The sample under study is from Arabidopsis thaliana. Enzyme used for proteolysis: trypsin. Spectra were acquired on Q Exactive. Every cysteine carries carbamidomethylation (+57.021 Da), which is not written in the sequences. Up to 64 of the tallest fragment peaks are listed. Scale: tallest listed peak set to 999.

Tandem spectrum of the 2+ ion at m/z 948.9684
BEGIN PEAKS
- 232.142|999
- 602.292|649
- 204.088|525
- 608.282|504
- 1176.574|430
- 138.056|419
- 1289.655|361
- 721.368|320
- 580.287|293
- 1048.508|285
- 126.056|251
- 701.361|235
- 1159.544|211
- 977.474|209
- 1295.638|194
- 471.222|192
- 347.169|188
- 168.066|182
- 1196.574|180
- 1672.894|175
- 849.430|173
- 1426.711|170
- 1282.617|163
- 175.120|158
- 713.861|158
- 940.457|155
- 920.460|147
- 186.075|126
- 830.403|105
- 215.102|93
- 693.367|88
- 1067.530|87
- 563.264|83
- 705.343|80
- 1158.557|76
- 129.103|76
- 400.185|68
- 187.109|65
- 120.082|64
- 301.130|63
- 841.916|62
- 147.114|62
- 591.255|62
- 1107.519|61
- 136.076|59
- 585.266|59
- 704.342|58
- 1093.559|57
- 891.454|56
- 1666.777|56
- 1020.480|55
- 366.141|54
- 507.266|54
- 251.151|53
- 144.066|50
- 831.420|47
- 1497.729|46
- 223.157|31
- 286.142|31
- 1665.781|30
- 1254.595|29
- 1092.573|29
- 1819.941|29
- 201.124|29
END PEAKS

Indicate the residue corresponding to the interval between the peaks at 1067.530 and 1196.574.
Subtraction gives 129.044, which matches the residue mass of glutamate (E) (129.043).

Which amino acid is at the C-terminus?
Arginine (R).

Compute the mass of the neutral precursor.
Using (m/z − 1.00728) × 2, the mass is 1895.922 Da.

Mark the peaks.
175.120 → y1 +R
232.142 → y2 +G
347.169 → y3 +N(deam)
602.292 → y6 +PSA
701.361 → y7 +V
830.403 → y8 +E
977.474 → y9 +F
1048.508 → y10 +A
1176.574 → y11 +Q
1289.655 → y12 +I
1426.711 → y13 +H
713.861 → y13^2
841.916 → y16^2 +ANA
891.454 → y17^2 +V
215.102 → b2 +DV
286.142 → b3 +A
400.185 → b4 +N
471.222 → b5 +A
608.282 → b6 +H
721.368 → b7 +I
849.430 → b8 +Q
920.460 → b9 +A
1067.530 → b10 +F
1196.574 → b11 +E
1295.638 → b12 +V
1665.781 → b16
585.266 → y6-NH3
1158.557 → y11-H2O
1159.544 → y11-NH3
705.343 → y13-NH3^2
591.255 → b6-NH3
704.342 → b7-NH3
831.420 → b8-H2O
187.109 → a2
580.287 → a6
693.367 → a7
940.457 → prec-NH3^2
223.157 → internal HI-CO
251.151 → internal HI
120.082 → imm. F
1666.777 → b16 isotope

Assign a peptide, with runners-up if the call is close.
DVANAHIQAFEVPSAN(deam)GR
ID confidence: 99%

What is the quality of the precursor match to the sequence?
The theoretical value, m/z 948.9636, yields a relative error of +5.1 ppm.

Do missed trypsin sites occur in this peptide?
Count: 0.

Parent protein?
At5g19440 (At5g19440, Q29Q34), residues 233 to 250.